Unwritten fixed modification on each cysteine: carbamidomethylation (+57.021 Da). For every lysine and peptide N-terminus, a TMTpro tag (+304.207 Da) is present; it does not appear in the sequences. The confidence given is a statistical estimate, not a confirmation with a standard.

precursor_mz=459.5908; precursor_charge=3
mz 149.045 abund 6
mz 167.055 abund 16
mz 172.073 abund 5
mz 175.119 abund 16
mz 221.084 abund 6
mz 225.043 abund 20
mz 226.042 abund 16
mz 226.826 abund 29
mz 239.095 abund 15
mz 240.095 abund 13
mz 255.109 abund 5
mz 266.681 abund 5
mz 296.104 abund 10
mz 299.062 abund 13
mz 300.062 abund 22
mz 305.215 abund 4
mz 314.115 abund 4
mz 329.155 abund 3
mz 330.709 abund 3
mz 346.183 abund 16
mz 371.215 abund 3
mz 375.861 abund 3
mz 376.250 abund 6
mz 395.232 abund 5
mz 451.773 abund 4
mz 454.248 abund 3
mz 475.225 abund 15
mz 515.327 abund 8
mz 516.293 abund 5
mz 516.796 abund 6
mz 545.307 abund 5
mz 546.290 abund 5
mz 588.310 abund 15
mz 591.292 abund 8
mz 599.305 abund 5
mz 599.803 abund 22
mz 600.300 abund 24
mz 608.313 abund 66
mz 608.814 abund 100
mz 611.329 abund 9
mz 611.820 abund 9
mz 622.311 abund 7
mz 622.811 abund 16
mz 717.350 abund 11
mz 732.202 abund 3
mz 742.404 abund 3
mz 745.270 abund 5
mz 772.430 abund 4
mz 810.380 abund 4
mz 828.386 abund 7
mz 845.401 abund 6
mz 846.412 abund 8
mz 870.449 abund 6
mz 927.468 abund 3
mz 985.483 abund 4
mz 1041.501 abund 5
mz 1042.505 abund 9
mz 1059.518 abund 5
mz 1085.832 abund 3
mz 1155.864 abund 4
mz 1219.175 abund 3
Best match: ARQELEGNR
Certainty: 99%
Other contenders: none found
Formula: C50[13C]7H98N18[15N]2O19
Monoisotopic mass: 1375.7493 Da
Precursor mass error: +0.9 ppm
Explained intensity: 21%
From protein: Uncharacterized protein (Bd2697, Q6MJS2)
Protein positions: 298-306
Neutral mass: 1375.751 Da
Order taken from the database: G7-N8
Assigned peaks:
* 175.12 = y1 +R
* 346.18 = y3 +GN
* 475.23 = y4 +E
* 588.31 = y5 +L
* 717.35 = y6 +E
* 845.40 = y7 +Q
* 376.25 = b1 +A
* 266.68 = b2^2 +R
* 330.71 = b3^2 +Q
* 395.23 = b4^2 +E
* 451.77 = b5^2 +L
* 516.29 = b6^2 +E
* 329.16 = y3-NH3
* 828.39 = y7-NH3
* 515.33 = b2-NH3
* 772.43 = b4-NH3
* 305.22 = whole tag
* 516.80 = b6^2+i

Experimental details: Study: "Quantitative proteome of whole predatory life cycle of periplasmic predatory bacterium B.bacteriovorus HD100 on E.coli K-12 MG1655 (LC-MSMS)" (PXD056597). This one is from Bdellovibrio bacteriovorus HD100. Sample details: strain: HD100 and K-12 MG1655; material: cell pellet; genotype: wild type; medium: Ca/HEPES buffer. The sample was digested using trypsin. Acquisition was done on Orbitrap Fusion Lumos.